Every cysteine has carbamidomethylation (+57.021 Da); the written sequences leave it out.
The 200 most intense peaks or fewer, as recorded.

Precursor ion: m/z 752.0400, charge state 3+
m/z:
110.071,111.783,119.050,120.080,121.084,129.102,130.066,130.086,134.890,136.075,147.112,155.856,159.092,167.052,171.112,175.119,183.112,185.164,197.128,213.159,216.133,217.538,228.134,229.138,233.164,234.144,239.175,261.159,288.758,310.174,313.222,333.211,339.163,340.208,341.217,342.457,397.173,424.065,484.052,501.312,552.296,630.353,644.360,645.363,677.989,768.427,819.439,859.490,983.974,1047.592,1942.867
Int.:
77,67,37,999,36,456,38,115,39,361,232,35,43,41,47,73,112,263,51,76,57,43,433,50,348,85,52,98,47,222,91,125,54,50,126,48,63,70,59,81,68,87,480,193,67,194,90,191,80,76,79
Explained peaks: 120.080 [imm(F)], 121.084 [imm(F) isotope], 129.102 [y1-H2O], 130.086 [y1-NH3], 147.112 [y1], 171.112 [AV internal], 185.164 [VL-CO internal], 197.128 [PV internal], 213.159 [VL internal], 216.133 [y2-H2O], 228.134 [b3], 229.138 [b3 isotope], 233.164 [FL-CO internal], 234.144 [y2], 261.159 [FL internal], 313.222 [a4], 333.211 [y3], 341.217 [b4], 644.360 [y6], 645.363 [y6 isotope], 859.490 [y8]
Top hit: GAVLVCDMSSN[Deamidated]FLSKPVDVSK
Chance of being right: 0.85
Could also be: GAVLVCDMSSNFLSKPVDVSK at M+1 - 0.05
Either deamidation, or the instrument picked a heavier isotope.
Calculated mass: 2253.1021 Da
Precursor error: -1.7 ppm
Share of listed intensity explained: 65%
From protein: Phosphoserine aminotransferase (PSAT1, Q9Y617)
Species: Homo sapiens
Observed mass: 2253.098 Da
Order taken from the database: G1-V3, V5-L13, S14-K15, P16-D18

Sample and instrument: The sample comes from Homo sapiens. enzyme=trypsin. The data were collected using HCD fragmentation.